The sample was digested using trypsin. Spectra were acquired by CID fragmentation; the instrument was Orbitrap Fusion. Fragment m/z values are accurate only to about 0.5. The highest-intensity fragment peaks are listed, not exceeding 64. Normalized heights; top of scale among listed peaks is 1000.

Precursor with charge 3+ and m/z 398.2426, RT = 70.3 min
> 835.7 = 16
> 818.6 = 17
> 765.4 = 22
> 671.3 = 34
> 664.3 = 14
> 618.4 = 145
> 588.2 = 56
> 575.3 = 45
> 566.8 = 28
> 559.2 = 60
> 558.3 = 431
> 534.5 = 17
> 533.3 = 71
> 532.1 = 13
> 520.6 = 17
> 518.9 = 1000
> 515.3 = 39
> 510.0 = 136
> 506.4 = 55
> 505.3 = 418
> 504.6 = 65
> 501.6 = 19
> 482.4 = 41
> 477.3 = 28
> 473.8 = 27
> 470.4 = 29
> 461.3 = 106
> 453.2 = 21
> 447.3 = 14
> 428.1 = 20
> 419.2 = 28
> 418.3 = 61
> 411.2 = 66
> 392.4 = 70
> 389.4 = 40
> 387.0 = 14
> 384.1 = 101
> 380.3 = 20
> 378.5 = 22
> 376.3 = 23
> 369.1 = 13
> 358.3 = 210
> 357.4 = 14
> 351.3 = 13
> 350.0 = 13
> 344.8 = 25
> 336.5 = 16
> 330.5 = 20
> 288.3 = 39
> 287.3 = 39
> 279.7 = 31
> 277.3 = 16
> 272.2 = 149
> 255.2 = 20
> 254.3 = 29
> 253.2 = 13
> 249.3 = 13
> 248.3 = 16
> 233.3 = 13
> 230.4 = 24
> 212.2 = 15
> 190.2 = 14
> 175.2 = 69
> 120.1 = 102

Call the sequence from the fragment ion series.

With m/z 398.2426 and charge 3+, the precursor has a neutral mass of 1191.706 Da.

y ladder as read from the C-terminus, with water plus a proton (19.018) as the base:
y1 175.2: +156.2 = R
y2 272.2: +97.0 = P
y4 575.3: +303.1 = perhaps F + R, or M(+15.99) + R (order unknown)
MH+ exceeds the last y ion by 617.4, corresponding to an unread stretch

b ladder (N-terminus first), start = proton (1.007):
b1 358.3: +357.3 = Q with the terminal +229.16
b2 505.3: +147.0 = F
b3 618.4: +113.1 = L/I

Together the steps give [TMT6plex]-QFL<gap 303.1>PR, with each open stretch written as its mass. L = Leu or Ile.

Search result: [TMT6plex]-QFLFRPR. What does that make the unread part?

- FR: calculated 303.170, observed 303.1
Calculated mass 1191.708 Da; observed 1191.706 Da.

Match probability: 99%
Annotated peaks: y(1)+ 175.2, y(2)+ 272.2, y(4)+ 575.3, y(5)++ 344.8, y(6)++ 418.3, b(1)+ 358.3, b(2)+ 505.3, b(3)+ 618.4, b(5)++ 461.3, b(6)++ 510.0, y(2)-H2O+ 254.3, a(2)+ 477.3, imm F 120.1, b(2)+ isotope 506.4